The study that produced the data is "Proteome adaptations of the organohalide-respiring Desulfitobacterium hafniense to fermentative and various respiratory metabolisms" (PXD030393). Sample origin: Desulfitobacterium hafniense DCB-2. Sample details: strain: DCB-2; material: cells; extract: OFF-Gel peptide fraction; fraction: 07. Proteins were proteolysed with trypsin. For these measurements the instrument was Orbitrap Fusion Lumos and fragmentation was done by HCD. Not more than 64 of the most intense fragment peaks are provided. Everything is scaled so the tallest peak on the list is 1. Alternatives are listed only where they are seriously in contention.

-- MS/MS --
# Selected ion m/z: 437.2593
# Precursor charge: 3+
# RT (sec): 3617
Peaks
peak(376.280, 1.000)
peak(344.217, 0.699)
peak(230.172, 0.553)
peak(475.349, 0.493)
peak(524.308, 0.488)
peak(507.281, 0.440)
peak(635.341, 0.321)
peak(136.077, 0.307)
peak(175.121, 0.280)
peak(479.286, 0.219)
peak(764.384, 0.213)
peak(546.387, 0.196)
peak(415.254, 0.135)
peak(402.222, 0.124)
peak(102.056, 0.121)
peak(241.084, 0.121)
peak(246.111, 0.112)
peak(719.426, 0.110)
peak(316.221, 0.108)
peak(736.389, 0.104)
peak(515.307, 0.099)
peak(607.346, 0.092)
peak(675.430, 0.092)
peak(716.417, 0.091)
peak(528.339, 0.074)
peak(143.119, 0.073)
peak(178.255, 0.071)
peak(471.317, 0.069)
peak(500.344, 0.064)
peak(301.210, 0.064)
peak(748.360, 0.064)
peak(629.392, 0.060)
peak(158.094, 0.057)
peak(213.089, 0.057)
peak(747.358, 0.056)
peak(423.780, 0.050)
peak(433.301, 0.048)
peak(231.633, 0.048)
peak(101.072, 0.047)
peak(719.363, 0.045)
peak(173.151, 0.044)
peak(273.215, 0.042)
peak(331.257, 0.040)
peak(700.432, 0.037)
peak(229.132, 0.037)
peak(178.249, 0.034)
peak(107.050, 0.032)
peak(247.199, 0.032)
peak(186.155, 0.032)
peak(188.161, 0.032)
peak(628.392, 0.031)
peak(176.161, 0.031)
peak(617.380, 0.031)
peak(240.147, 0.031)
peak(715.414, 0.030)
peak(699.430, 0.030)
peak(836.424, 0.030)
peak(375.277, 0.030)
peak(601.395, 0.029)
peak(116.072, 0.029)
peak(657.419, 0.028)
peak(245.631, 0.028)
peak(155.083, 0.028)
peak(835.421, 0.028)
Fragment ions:
376.280	y_1
475.349	y_2
546.387	y_3
675.430	y_4
344.217	b_1
507.281	b_2
635.341	b_3
764.384	b_4
835.421	b_5
657.419	y_4-H2O
747.358	b_4-NH3
316.221	a_1
479.286	a_2
607.346	a_3
736.389	a_4
101.072	Imm-Q
102.056	Imm-E
136.077	Imm-Y
230.172	intact tag
836.424	b_5 13C
Peptide candidates:
1. (+229.16)-NYQEAVK(+229.16)	confident, 99%
PTMs: a TMT 6/10/11-plex tag on the N-terminus and a TMT 6/10/11-plex tag on K7; Precursor mass error: +8.9 ppm; Intensity explained: 62%; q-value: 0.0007; Measured neutral mass: 1308.756 Da